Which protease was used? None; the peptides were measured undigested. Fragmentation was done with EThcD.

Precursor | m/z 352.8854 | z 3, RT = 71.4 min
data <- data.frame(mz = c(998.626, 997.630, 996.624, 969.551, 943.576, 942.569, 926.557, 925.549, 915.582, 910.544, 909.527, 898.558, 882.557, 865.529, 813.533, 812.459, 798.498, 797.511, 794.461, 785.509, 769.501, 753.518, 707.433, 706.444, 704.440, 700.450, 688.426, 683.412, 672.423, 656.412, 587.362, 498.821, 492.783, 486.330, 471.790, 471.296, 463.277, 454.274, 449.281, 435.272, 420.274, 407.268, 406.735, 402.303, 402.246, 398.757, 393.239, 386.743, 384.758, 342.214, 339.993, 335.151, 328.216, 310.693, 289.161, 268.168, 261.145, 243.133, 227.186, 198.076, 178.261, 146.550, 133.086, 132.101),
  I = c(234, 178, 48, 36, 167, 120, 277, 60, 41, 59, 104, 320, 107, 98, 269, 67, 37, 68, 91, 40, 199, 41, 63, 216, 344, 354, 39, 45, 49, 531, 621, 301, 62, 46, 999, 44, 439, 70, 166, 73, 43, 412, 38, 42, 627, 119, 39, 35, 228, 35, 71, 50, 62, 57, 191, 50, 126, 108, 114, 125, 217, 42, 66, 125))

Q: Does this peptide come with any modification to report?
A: No modification to report.

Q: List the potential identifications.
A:
1) DRIKGIIEL - 0.99

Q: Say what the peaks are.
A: 471.790 c8 2+, 402.246 c3, 587.362 c5, 656.412 z6, 463.277 b8 2+, 407.268 c7 2+, 700.450 c6, 813.533 c7, 769.501 z7, 289.161 c2, 261.145 y2, 132.101 y1, 942.569 c8, 398.757 b7 2+, 243.133 y2-H2O, 454.274 b8-H2O 2+, 925.549 b8, 672.423 y6, 683.412 b6, 471.296 z4, 785.509 y7, 342.214 b6 2+

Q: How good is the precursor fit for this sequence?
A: The theoretical m/z is 352.8852, which gives an error of +0.4 ppm.

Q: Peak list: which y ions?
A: y1, y2, y6 and y7.